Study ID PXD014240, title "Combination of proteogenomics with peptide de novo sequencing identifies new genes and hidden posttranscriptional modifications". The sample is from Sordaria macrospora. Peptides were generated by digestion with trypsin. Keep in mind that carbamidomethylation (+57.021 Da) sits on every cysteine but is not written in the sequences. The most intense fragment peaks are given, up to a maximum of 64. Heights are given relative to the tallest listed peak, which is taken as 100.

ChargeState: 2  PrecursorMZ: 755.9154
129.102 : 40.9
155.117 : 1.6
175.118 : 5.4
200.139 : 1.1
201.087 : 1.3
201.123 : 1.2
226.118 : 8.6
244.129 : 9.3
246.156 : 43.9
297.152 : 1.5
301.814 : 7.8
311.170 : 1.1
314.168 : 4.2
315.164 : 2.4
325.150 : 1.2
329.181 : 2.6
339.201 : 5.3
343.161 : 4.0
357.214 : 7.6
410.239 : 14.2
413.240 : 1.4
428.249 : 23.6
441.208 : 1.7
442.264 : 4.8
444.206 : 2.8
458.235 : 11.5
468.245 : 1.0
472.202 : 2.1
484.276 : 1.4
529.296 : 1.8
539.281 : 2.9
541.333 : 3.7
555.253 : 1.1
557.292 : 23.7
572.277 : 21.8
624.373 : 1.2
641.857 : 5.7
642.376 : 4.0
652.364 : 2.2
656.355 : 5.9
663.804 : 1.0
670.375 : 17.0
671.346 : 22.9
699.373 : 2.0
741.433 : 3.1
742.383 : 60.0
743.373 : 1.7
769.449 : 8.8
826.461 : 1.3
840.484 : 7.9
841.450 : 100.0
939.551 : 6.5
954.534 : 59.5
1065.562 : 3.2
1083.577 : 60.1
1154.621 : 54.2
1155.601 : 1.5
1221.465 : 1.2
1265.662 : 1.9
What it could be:
1) LDKAEIVAVNPDAR, 99%
Modified residues: none
Formula: C65H111N19O22
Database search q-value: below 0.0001
Precursor neutral mass: 1509.816 Da
Order not fixed by the main ion series: P11-D12
Peak assignments:
175.118: y1
246.156: y2
458.235: y4
572.277: y5
671.346: y6
742.383: y7
841.450: y8
954.534: y9
1083.577: y10
1154.621: y11
641.857: y12++
699.373: y13++
357.214: b3
428.249: b4
557.292: b5
670.375: b6
769.449: b7
840.484: b8
939.551: b9
1265.662: b12
441.208: y4-NH3
555.253: y5-NH3
1065.562: y10-H2O
339.201: b3-H2O
410.239: b4-H2O
539.281: b5-H2O
652.364: b6-H2O
201.123: a2
529.296: a5
642.376: a6
200.139: int(KA)
201.087: int(AE)
244.129: int(DK)
311.170: int(VNP)
314.168: int(AEI)
315.164: int(DKA)
329.181: int(KAE)
413.240: int(AEIV)
442.264: int(KAEI)
444.206: int(DKAE)